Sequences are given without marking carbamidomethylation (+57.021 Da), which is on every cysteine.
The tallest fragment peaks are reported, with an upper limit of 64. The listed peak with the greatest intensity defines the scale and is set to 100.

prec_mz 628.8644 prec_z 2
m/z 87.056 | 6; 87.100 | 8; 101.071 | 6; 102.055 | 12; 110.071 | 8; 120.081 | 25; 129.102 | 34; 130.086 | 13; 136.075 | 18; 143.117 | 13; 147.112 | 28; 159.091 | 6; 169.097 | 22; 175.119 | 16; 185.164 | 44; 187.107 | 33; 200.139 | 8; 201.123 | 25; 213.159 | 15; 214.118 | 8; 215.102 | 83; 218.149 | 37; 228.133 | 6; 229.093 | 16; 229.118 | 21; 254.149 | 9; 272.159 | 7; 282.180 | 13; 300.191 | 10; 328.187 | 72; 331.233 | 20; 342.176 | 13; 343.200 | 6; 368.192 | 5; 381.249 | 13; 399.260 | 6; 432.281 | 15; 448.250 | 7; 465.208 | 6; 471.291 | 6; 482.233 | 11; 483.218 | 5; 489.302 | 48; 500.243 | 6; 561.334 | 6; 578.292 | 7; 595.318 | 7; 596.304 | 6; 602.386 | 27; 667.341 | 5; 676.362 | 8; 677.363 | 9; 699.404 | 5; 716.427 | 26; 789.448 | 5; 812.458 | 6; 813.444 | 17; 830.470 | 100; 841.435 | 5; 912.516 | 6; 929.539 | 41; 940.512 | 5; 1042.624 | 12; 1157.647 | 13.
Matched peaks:
147.112  y1 +K
218.149  y2 +A
331.233  y3 +I
432.281  y4 +T
489.302  y5 +G
602.386  y6 +L
716.427  y7 +N
830.470  y8 +N
929.539  y9 +V
1042.624  y10 +L
1157.647  y11 +D
215.102  b2 +VD
328.187  b3 +L
129.102  y1-H2O
130.086  y1-NH3
200.139  y2-H2O
201.123  y2-NH3
471.291  y5-H2O
699.404  y7-NH3
812.458  y8-H2O
813.444  y8-NH3
912.516  y9-NH3
187.107  a2
300.191  a3
185.164  internal LV-CO
213.159  internal LV
214.118  internal VN
228.133  internal NL
229.093  internal NN
229.118  internal DL
254.149  internal LGT-H2O
272.159  internal LGT
342.176  internal NNL
343.200  internal GTIA
87.056  N immonium
Best match: VDLVNNLGTIAK [99%]
Backbone bonds with an ion: 11 of 11; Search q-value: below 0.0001

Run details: This one is from Phaeodactylum tricornutum. Proteins were cut into peptides with trypsin. MS used: Q Exactive Plus.